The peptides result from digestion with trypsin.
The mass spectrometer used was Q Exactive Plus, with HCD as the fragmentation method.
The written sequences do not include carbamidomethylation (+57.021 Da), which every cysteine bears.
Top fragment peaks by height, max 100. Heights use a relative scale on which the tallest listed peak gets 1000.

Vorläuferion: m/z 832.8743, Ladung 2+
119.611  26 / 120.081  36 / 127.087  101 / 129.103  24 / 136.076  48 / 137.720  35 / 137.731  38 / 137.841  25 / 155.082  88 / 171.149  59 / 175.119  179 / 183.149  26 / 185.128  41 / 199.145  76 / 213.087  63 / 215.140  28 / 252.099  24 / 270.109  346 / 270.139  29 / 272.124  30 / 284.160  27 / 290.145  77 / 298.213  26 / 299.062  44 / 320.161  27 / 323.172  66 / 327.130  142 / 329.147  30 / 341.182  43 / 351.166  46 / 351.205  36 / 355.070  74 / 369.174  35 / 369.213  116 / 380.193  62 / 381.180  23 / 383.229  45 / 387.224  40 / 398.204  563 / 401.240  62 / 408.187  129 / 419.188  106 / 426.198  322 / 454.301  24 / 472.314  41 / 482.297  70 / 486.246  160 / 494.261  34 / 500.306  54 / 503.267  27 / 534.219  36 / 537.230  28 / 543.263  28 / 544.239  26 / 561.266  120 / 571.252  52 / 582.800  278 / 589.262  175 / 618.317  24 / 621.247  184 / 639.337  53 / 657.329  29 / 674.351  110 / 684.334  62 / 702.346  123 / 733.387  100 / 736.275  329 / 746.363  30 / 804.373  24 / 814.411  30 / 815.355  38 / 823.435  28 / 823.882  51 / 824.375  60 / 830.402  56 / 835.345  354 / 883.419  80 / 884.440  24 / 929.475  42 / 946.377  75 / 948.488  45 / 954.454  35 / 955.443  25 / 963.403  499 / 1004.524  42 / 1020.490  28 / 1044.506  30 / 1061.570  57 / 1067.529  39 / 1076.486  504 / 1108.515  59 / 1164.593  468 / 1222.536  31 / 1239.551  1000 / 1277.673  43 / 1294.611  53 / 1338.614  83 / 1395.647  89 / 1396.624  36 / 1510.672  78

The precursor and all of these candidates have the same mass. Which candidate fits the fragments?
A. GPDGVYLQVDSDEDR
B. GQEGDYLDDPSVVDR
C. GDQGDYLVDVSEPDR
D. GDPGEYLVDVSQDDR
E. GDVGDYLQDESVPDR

Result: A, GPDGVYLQVDSDEDR.

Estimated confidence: confident
Peaks accounted for: a2 (127.087); imm(Y) (136.076); b2 (155.082); y1 (175.119); internal PD (213.087); b3-H2O (252.099); b3 (270.109); internal DGV (272.124); y2 (290.145); internal GVY (320.161); b4 (327.130); a5 (398.204); b5-H2O (408.187); y3 (419.188); b5 (426.198); y4 (534.219); a6 (561.266); b6-H2O (571.252); b6 (589.262); y5 (621.247); a7 (674.351); b7-H2O (684.334); b7 (702.346); y6 (736.275); b8 (830.402); y7 (835.345); b9 (929.475); y8-NH3 (946.377); y8 (963.403); b10 (1044.506); y9 (1076.486); y10 (1239.551); y11 (1338.614); y12 (1395.647); y13 (1510.672)